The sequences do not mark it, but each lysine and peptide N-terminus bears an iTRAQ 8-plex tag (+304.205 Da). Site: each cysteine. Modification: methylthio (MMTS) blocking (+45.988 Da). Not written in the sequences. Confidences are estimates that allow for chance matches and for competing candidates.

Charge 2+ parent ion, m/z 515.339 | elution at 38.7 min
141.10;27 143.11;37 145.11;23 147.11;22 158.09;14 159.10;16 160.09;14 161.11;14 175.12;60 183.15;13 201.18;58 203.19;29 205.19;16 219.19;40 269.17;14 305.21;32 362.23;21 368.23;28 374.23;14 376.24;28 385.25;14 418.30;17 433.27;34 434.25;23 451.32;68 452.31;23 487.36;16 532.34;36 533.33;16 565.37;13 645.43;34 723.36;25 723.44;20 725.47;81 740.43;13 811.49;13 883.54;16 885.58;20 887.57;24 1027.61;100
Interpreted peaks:
175.12,y1
385.25,y3
362.23,b1
433.27,b2
532.34,b3
645.43,b4
158.09,y1-NH3
368.23,y3-NH3
ID: GAVLPIR
Chance of being right: 0.95
Calculated monoisotopic mass: 1028.6649 Da; Backbone bonds with an ion: 5 of 6; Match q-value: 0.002; Source protein: S-adenosylmethionine synthase isoform type-2 (MAT2A, P31153); Location: 193-199; Order not fixed by the main ion series: P5-I6

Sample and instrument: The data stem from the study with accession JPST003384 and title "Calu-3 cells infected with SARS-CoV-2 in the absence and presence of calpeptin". Source organism: Homo sapiens. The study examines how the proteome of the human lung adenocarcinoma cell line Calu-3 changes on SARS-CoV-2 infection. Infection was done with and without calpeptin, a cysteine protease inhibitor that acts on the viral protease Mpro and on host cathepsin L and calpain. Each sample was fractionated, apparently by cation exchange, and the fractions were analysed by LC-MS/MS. Conditions of this sample: strain: Calu-3; material: cells. Protease for the digest: trypsin. The mass spectrometer was TripleTOF 5600.